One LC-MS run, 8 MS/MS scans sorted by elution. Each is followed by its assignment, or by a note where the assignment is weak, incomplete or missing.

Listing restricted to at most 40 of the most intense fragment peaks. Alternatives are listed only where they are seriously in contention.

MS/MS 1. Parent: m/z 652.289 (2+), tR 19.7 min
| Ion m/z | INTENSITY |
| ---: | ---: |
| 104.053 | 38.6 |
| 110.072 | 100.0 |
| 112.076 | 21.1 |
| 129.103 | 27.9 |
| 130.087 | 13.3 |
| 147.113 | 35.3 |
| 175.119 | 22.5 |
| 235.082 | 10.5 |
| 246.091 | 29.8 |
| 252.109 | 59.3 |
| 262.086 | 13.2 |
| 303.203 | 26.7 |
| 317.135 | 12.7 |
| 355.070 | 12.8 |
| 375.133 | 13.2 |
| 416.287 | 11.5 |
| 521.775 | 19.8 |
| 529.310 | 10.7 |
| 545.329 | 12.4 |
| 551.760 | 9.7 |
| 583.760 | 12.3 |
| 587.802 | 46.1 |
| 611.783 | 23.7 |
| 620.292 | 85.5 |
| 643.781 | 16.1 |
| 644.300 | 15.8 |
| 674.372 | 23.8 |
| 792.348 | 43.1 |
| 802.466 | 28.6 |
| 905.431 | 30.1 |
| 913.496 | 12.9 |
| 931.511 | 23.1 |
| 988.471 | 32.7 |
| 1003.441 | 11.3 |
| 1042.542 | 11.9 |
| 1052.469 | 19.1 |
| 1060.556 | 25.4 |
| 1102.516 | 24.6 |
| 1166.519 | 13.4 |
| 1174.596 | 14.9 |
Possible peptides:
1. HNM[+15.9949]LGGC[+45.9877]PKER, probability 0.90
Precursor neutral mass: 1302.563 Da
Assigned peaks:
- y1+, 175.119
- y4+, 529.310
- y7+, 792.348
- y8+, 905.431
- y9+, 1052.469
- y10+, 1166.519
- y10++, 583.760
- b2+, 252.109
- y9-CH4SO+, 988.471
- y10-CH4SO+, 1102.516
- y10-CH4SO++, 551.760
- b2-NH3+, 235.082
- precursor-CH4SO++, 620.292
- precursor-NH3++, 643.781
- imm M, 104.053
- imm H, 110.072

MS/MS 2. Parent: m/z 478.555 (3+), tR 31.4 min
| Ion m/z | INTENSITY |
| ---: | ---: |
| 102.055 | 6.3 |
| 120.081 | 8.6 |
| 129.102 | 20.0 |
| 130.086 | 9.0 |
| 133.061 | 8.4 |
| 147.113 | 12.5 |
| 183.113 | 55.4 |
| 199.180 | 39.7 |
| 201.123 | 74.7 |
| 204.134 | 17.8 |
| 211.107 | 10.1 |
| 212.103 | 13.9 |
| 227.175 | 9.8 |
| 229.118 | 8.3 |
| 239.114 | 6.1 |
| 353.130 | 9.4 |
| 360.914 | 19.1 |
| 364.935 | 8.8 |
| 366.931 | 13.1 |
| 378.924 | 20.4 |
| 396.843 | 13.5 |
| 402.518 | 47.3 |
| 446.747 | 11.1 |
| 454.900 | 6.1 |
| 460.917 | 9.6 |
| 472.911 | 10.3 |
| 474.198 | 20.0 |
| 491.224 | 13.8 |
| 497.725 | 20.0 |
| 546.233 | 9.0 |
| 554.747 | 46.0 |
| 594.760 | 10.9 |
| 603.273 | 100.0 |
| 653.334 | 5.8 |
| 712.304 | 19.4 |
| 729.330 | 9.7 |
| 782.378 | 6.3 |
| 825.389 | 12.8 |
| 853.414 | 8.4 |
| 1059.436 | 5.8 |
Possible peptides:
1. EVPNGLRDEAC[+45.9877]GK, probability 0.90
Precursor neutral mass: 1432.643 Da
Assigned peaks:
- y1+, 147.113
- y2+, 204.134
- y3+, 353.130
- y9++, 497.725
- y10++, 554.747
- y11++, 603.273
- y11+++, 402.518
- b2+, 229.118
- y1-H2O+, 129.102
- y1-NH3+, 130.086
- y10-NH3++, 546.233
- y11-NH3++, 594.760
- b2-H2O+, 211.107
- a1+, 102.055
- a2+, 201.123
- int PN, 212.103
- int PNGLRD, 653.334

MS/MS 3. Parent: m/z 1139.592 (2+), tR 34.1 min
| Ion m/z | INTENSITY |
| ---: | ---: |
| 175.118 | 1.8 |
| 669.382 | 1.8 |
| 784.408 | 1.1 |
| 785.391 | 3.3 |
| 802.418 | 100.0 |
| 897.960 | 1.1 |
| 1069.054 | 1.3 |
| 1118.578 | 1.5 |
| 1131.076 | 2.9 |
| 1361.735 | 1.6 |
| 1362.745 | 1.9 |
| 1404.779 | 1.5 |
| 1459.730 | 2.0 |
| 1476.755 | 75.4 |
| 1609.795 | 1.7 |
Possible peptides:
1. YLHVRPQPLAGEDPPAYQAR, probability 0.60
2. other, probability 0.40
Precursor neutral mass: 2277.169 Da
Assigned peaks:
- y1+, 175.118
- y7+, 802.418
- y15+, 1609.795
- b5+, 669.382
- b12+, 1361.735
- b13+, 1476.755
- y7-NH3+, 785.391
- b13-NH3+, 1459.730
- precursor-NH3++, 1131.076
- b12+ isotope, 1362.745

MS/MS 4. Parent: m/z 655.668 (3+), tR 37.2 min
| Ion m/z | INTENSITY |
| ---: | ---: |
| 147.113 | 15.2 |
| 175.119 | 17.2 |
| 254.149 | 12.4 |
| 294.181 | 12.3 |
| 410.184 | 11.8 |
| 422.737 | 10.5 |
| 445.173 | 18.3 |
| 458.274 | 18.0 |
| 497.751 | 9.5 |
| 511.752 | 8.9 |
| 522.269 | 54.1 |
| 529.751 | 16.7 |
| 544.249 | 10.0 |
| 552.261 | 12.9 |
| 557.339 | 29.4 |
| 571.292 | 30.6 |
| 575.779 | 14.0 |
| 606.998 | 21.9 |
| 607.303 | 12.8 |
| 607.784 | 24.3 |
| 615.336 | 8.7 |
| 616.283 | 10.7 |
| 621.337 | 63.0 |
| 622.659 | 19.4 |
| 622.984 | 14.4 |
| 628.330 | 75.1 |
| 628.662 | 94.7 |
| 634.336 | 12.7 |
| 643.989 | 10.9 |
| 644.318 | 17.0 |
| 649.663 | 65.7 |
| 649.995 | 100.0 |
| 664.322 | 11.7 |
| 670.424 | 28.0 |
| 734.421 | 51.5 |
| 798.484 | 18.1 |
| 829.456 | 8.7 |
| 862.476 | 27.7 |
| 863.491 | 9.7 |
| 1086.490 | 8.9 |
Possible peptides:
1. QDKM(ox)REEGLQLVSM(ox)IR, probability 0.90
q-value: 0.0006 | Precursor neutral mass: 1963.982 Da
Assigned peaks:
- y1+, 175.119
- y4+, 522.269
- y5+, 621.337
- y6+, 734.421
- y7+, 862.476
- b9++, 552.261
- b10++, 616.283
- y4-CH4SO+, 458.274
- y5-CH4SO+, 557.339
- y6-CH4SO+, 670.424
- y7-CH4SO+, 798.484
- y7-H2O++, 422.737
- b9-NH3+, 1086.490
- b11-NH3++, 664.322
- precursor-CH4SO+++, 634.336
- precursor-H2O+++, 649.663
- precursor-NH3+++, 649.995

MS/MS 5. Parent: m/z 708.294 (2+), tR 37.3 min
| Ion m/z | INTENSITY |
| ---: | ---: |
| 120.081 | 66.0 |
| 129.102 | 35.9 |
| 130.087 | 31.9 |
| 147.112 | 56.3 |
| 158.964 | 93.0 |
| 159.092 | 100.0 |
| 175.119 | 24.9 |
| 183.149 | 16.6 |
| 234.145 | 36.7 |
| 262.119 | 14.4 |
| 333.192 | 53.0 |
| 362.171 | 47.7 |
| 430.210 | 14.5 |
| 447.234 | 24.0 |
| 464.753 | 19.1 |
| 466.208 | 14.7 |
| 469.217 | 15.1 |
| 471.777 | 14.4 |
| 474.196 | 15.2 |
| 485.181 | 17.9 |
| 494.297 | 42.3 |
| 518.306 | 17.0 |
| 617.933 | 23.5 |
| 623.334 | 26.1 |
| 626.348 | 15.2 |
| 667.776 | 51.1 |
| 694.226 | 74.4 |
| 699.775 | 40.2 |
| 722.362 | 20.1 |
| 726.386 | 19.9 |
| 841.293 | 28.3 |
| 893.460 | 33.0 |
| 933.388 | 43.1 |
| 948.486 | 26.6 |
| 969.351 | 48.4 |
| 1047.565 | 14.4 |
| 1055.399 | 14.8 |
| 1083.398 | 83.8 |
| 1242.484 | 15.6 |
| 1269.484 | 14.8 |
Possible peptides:
1. GRSC[+45.9877]EDFQNWK, probability 0.90
Precursor neutral mass: 1414.573 Da
Assigned peaks:
- y1+, 147.112
- y2+, 333.192
- y3+, 447.234
- y5+, 722.362
- b6+, 694.226
- b7+, 841.293
- b8+, 969.351
- b8++, 485.181
- b9+, 1083.398
- b10+, 1269.484
- y1-H2O+, 129.102
- y1-NH3+, 130.087
- y3-NH3+, 430.210
- a9+, 1055.399
- precursor-NH3++, 699.775
- imm F, 120.081
- imm W, 159.092

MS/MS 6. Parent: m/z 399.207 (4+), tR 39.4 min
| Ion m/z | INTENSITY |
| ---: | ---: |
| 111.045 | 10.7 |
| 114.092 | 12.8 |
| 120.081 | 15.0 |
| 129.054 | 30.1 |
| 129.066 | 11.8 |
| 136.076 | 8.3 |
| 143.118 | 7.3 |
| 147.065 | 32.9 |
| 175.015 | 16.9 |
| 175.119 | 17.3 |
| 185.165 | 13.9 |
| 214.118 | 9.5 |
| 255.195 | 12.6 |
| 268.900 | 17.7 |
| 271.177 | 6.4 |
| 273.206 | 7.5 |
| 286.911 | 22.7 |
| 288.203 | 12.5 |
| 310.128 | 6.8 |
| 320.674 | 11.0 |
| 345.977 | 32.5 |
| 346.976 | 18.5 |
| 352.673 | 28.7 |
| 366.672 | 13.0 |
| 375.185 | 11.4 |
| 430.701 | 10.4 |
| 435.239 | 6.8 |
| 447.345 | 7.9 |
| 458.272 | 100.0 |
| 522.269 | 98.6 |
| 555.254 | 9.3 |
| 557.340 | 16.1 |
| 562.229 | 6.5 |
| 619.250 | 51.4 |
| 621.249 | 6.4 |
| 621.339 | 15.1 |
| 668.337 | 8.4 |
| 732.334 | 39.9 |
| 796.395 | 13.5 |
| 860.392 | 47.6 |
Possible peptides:
1. M(ox)REEGLQLVSM(ox)IR, probability 0.99
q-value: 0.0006 | Precursor neutral mass: 1592.799 Da
Assigned peaks:
- y1+, 175.119
- y2+, 288.203
- y3+, 435.239
- y4+, 522.269
- y5+, 621.339
- b4+, 562.229
- b5+, 619.250
- b5++, 310.128
- b6+, 732.334
- b6++, 366.672
- b7+, 860.392
- b7++, 430.701
- y2-NH3+, 271.177
- y4-CH4SO+, 458.272
- y5-CH4SO+, 557.340
- b5-CH4SO+, 555.254
- b6-CH4SO+, 668.337
- b7-CH4SO+, 796.395

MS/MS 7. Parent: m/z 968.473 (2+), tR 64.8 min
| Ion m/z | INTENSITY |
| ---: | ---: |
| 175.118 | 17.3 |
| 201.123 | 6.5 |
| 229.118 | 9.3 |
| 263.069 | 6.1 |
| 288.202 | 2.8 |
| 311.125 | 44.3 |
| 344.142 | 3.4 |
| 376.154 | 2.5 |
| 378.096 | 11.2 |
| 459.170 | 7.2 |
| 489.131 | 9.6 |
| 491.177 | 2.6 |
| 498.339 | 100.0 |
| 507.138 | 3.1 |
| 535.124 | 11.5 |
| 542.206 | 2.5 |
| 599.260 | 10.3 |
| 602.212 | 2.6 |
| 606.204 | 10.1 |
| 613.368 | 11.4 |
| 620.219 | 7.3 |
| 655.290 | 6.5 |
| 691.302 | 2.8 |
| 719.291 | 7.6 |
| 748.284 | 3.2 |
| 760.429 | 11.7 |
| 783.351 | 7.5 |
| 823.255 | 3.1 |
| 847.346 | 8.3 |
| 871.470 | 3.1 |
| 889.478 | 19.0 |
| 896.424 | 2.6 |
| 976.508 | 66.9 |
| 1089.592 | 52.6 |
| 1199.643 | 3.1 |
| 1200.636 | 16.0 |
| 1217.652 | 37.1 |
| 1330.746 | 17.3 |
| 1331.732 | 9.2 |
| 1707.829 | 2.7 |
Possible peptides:
1. VEDDM(ox)LQLSEFDPLLR, probability 0.99
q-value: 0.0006 | Precursor neutral mass: 1934.931 Da
Assigned peaks:
- y1+, 175.118
- y2+, 288.202
- y4+, 498.339
- y5+, 613.368
- y6+, 760.429
- y7+, 889.478
- y8+, 976.508
- y9+, 1089.592
- y10+, 1217.652
- y11+, 1330.746
- y14+, 1707.829
- b2+, 229.118
- b3+, 344.142
- b4+, 459.170
- b5+, 606.204
- b6+, 719.291
- b7+, 847.346
- y7-H2O+, 871.470
- y10-H2O+, 1199.643
- y10-NH3+, 1200.636
- b5-CH4SO+, 542.206
- b6-CH4SO+, 655.290
- b7-CH4SO+, 783.351
- a2+, 201.123
- int DM(ox), 263.069
- int DM(ox)L, 376.154
- int DDM(ox), 378.096
- int DDM(ox)L, 491.177
- int EDDM(ox), 507.138

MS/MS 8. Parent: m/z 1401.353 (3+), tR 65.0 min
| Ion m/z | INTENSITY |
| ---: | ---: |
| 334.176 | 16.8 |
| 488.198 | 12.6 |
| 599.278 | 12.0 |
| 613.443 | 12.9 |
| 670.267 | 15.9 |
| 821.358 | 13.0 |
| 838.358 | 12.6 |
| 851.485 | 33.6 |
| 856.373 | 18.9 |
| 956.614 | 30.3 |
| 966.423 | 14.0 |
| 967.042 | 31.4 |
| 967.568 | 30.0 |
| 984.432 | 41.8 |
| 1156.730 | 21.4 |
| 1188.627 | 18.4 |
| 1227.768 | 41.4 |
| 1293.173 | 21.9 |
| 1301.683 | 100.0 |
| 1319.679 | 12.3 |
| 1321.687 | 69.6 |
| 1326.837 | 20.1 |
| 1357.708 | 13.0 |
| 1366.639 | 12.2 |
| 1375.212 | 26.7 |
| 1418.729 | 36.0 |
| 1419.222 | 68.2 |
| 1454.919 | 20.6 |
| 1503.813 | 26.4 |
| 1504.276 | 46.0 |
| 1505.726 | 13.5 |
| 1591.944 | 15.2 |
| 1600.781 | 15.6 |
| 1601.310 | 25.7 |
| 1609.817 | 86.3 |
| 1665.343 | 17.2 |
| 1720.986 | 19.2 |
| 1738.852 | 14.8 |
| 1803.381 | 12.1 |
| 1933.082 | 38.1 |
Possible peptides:
1. LYGYTEEQPDGLSFPEGQEEPDEHQVATVTLEVLLLR, probability 0.90
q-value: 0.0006 | Precursor neutral mass: 4201.037 Da
Assigned peaks:
- y5+, 613.443
- y8+, 956.614
- y10+, 1156.730
- y11+, 1227.768
- y12+, 1326.837
- y14+, 1591.944
- y15+, 1720.986
- y17+, 1933.082
- y17++, 967.042
- y21++, 1188.627
- y23++, 1301.683
- y24++, 1375.212
- y25++, 1418.729
- y29++, 1609.817
- b3+, 334.176
- b7+, 856.373
- b8+, 984.432
- y29-NH3++, 1601.310
- y30-NH3++, 1665.343
- b7-H2O+, 838.358
- b8-H2O+, 966.423
- int TEEQ, 488.198
- int PEGQEE, 670.267
- y25++ isotope, 1419.222

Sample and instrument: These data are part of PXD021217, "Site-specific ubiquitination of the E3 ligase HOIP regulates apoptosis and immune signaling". The sample originates from Homo sapiens. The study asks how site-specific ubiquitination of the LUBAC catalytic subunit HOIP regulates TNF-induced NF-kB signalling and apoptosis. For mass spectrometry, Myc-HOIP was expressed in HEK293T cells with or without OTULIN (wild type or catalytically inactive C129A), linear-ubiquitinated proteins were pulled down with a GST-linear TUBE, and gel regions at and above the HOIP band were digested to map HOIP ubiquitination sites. Sample details: strain: HEK293T; material: cells; extract: GST-linear TUBE pulldown, in-gel tryptic digest. enzyme=trypsin. Mass spectrometer Q Exactive, fragmentation HCD.